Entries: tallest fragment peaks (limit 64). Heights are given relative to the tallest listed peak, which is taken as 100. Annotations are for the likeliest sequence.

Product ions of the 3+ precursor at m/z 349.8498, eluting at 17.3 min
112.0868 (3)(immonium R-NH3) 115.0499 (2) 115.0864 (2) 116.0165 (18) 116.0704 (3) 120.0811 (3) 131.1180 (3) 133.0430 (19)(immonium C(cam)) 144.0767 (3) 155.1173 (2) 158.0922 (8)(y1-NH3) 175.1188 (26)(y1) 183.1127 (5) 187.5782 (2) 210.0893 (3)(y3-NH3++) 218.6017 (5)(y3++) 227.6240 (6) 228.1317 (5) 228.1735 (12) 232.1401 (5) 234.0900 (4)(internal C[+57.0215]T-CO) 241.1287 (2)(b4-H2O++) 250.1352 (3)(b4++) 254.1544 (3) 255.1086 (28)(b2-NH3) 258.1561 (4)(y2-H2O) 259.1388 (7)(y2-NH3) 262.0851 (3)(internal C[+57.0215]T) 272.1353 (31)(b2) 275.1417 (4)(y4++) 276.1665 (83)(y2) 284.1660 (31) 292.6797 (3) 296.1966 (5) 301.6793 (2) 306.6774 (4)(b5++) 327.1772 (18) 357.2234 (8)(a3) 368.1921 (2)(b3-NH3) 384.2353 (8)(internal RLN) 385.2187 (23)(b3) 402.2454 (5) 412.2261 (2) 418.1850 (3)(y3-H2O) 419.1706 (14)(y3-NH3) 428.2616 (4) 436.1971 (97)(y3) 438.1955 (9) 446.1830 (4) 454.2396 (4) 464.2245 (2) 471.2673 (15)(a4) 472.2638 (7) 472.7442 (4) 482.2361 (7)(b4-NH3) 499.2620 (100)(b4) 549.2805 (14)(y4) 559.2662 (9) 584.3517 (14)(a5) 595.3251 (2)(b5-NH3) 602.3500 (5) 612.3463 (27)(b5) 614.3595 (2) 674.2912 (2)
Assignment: DRLNLC[+57.0215]TR
Confidence: 99%
Other contenders: none found
Calculated monoisotopic mass: 1046.5291 Da
Error: -1.5 ppm
Explained intensity: 75%
Protein match: Kazal-like domain-containing protein (A0A9L0R9V3)
Taxon: Equus caballus
Measured neutral mass: 1046.528 Da
Order taken from the database: D1-R2

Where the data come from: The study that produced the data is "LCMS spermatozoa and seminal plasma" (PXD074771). Organism: Equus caballus. Conditions of this sample: material: seminal plasma. The sample was digested using trypsin. Fragment spectra were generated by HCD and measured on Q Exactive HF.